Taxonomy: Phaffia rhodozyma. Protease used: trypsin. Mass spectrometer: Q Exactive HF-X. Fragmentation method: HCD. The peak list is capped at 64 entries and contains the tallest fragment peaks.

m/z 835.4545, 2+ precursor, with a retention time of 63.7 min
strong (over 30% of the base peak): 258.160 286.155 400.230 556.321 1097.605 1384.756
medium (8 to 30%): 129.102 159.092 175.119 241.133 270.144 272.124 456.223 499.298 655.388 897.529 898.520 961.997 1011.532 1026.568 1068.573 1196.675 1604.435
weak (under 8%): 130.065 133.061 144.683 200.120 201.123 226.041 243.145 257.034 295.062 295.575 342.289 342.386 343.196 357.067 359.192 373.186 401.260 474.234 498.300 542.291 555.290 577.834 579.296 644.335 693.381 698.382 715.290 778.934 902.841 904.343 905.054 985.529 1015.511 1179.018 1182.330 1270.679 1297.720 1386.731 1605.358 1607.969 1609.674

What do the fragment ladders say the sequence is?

The precursor ion at m/z 835.4545 carries charge 2+, so its neutral mass is 1668.894 Da.

y series, reading in from the C-terminus, initial value water plus a proton (19.018):
y1 175.119: +156.101 = R
y? 400.230: +225.111 = a gap that may be P + Q (this step gives no order)
y? 499.298: +99.068 = V
y? 556.321: +57.023 = G
y? 655.388: +99.067 = V
y? 897.529: +242.141 = a gap that may be E + L/I, or K + N (this step gives no order)
y? 1026.568: +129.039 = E
y? 1097.605: +71.037 = A
y? 1196.675: +99.070 = V
y? 1297.720: +101.045 = T
y? 1384.756: +87.036 = S
From: last y ion; to: whole peptide (MH+); difference: 285.15 = a gap that may be E + R, or V + W (this step gives no order)

The b-ion series, read from the N-terminus, with a start of 1.007 (one proton):
b2 286.155: +285.148 = a gap that may be E + R, or V + W (this step gives no order)
b3 373.186: +87.031 = S
b4 474.234: +101.048 = T
b6 644.335: +170.101 = a gap that may be A + V, or G + L/I (this step gives no order)
b? 1015.511: +371.176 = a gap (residues unknown)
b? 1270.679: +255.168 = a gap that may be R + V (this step gives no order)

Together the steps give <gap 285.148>STVAE<gap 242.141>VGV<gap 225.111>R, with each open stretch written as its mass.

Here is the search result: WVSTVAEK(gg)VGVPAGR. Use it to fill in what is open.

- WV: calculated 285.148, observed 285.148
- K(gg): calculated 242.138, observed 242.141
- PAG: calculated 225.111, observed 225.111
Its calculated mass is 1668.895 Da, and the precursor gives 1668.894.

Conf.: 99%
Marked peaks: 175.119 y1 | 400.230 y4 | 499.298 y5 | 556.321 y6 | 655.388 y7 | 897.529 y8 | 1026.568 y9 | 1097.605 y10 | 1196.675 y11 | 1297.720 y12 | 1384.756 y13 | 286.155 b2 | 373.186 b3 | 474.234 b4 | 644.335 b6 | 1015.511 b8 | 1270.679 b11 | 456.223 b4-H2O | 555.290 b5-H2O | 258.160 a2 | 201.123 int. TV | 359.192 int. STVA | 498.300 int. K(gg)VGV | 542.291 int. VAEK(gg) | 159.092 W immonium